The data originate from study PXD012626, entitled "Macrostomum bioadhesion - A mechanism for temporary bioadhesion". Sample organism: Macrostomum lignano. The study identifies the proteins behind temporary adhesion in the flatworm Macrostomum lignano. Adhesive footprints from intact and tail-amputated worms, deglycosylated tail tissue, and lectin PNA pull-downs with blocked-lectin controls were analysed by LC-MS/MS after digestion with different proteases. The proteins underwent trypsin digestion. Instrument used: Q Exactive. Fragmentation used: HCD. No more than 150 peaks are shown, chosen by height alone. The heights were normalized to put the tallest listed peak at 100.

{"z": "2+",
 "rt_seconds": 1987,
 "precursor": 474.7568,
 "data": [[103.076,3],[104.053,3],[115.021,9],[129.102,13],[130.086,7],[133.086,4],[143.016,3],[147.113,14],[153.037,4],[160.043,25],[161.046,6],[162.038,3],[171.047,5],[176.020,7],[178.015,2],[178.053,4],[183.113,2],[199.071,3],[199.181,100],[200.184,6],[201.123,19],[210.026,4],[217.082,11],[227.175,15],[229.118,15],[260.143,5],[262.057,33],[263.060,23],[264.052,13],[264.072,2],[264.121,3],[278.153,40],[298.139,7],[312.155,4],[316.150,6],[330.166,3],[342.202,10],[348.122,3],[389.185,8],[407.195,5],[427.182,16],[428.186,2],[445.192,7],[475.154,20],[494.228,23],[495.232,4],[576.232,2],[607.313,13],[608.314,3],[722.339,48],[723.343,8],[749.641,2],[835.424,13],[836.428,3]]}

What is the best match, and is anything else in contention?
1. LLDISEMK (high, 99%)

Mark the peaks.
M immonium = 104.053; y1-H2O = 129.102; y1-NH3 = 130.086; y1 = 147.113; internal IS-H2O = 183.113; internal SE-H2O = 199.071; a2 = 199.181; a2 13C = 200.184; internal IS = 201.123; internal SE = 217.082; b2 = 227.175; internal LD = 229.118; y2-H2O = 260.143; y2 = 278.153; internal DIS-H2O = 298.139; internal ISE-H2O = 312.155; internal DIS = 316.150; internal ISE = 330.166; b3 = 342.202; internal SEM = 348.122; y3-H2O = 389.185; y3 = 407.195; internal DISE = 445.192; y4 = 494.228; y4 13C = 495.232; y5 = 607.313; y5 13C = 608.314; y6 = 722.339; y6 13C = 723.343; y7 = 835.424; y7 13C = 836.428

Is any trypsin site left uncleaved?
There are none.

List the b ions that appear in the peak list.
b2 and b3.

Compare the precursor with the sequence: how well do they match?
The calculated m/z comes out at 474.7572, for an error of -0.8 ppm.

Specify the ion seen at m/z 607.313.
At m/z 607.313 the ion is y5, which denotes the last 5 residues (ISEMK), charge 1+.